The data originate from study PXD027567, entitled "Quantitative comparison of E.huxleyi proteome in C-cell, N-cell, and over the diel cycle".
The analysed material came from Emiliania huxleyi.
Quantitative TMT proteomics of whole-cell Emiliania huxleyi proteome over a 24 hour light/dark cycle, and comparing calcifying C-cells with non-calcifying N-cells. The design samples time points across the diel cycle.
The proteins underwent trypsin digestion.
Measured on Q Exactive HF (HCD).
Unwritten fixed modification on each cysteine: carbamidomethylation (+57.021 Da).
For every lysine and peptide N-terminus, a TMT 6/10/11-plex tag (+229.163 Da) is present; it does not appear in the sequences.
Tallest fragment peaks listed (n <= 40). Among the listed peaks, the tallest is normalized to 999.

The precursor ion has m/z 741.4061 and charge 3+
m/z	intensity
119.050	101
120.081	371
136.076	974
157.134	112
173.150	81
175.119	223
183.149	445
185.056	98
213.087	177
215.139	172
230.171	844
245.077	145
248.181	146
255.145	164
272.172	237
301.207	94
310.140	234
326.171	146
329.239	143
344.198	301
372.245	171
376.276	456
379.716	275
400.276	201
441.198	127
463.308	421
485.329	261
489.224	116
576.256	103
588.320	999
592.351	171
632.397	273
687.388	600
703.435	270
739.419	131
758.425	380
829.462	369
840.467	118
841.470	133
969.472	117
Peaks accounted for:
ion	m/z
y1 +K	376.276
y2 +S	463.308
y3 +E	592.351
y4 +F	739.419
y6 +DD	969.472
b4	588.320
b5 +V	687.388
b6 +A	758.425
b7 +A	829.462
internal-PID	326.171
internal-PIDD	441.198
imm(F)	120.081
whole tag	230.171
Peptide call: TAADVAALTPIDDFESK, probability 99%
Chemical formula: C93[13C]8H162N20[15N]2O33
Theoretical neutral mass: 2221.1884 Da
Explained intensity: 47%
Backbone bonds with an ion: 9 of 16
Looks chimeric with: AALFAIDEYYEESGCPR/3 at m/z 740.69, with y1 175.119, y2 272.172, b2 372.245, b3 485.329, y4 489.224, y5 576.256, b4 632.397, b5 703.435